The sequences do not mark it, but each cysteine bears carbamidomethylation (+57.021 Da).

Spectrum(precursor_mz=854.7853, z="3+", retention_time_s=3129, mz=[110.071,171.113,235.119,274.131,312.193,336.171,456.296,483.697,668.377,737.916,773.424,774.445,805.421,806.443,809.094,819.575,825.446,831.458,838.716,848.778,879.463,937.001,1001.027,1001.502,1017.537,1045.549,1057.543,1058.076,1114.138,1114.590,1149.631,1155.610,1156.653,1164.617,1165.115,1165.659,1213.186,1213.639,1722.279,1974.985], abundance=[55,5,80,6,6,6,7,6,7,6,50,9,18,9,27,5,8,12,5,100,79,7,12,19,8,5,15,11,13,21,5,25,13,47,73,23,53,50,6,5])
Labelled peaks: 110.071 [immonium H]; 235.119 [b2]; 312.193 [internal PTL]; 336.171 [b3]; 456.296 [y4]; 773.424 [y13++]; 805.421 [b7]; 809.094 [y21+++]; 848.778 [p-H2O+++]; 879.463 [y15++]; 1057.543 [y18++]; 1155.610 [y20-H2O++]; 1164.617 [y20++]; 1165.115 [y20++ isotope]
Candidate: HPTLLQDPDLRQFLESSELPRA
Confidence: 90%
Molecular formula: C113H180N32O36; Precursor error: +4.0 ppm; Matched intensity: 64%; Bonds covered: 7 of 21; Protein's organism: Homo sapiens; Precursor neutral mass: 2561.334 Da

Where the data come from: Sample species: Homo sapiens. Fragmentation by HCD.